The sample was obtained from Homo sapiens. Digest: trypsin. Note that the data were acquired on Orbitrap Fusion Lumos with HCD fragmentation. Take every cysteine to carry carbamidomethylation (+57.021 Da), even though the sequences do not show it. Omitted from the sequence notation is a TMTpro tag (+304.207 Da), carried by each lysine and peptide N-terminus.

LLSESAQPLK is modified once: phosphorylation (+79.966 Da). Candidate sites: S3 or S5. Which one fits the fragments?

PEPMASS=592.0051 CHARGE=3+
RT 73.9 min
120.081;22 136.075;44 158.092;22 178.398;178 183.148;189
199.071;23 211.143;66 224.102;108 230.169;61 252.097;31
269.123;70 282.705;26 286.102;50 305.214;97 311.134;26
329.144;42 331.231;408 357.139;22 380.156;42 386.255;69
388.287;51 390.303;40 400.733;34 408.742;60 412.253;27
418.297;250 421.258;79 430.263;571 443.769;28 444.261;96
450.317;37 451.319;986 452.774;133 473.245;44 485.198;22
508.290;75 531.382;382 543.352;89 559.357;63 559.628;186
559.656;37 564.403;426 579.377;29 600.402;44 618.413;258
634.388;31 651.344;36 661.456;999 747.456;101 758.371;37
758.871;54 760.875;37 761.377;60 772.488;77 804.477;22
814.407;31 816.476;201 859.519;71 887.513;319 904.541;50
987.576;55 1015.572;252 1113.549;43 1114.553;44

It sits on S5: LLSES[Phospho]AQPLK. Checked against b3 at 618.413 and b4 at 747.456: S5 fits, no fit for S3.

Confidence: very high
Peak labels: int(PL-CO) at 183.148 | int(PL) at 211.143 | y2++ at 282.705 | whole tag at 305.214 | y3++ at 331.231 | a1 at 390.303 | b1 at 418.297 | y1 at 451.319 | b2 at 531.382 | y2 at 564.403 | b3-H2O at 600.402 | b3 at 618.413 | y3 at 661.456 | b4 at 747.456 | y4-NH3 at 772.488 | b5-H3PO4 at 816.476 | b6-H3PO4 at 887.513 | b7-H3PO4 at 1015.572 | b7 at 1113.549 | b7 M+1 at 1114.553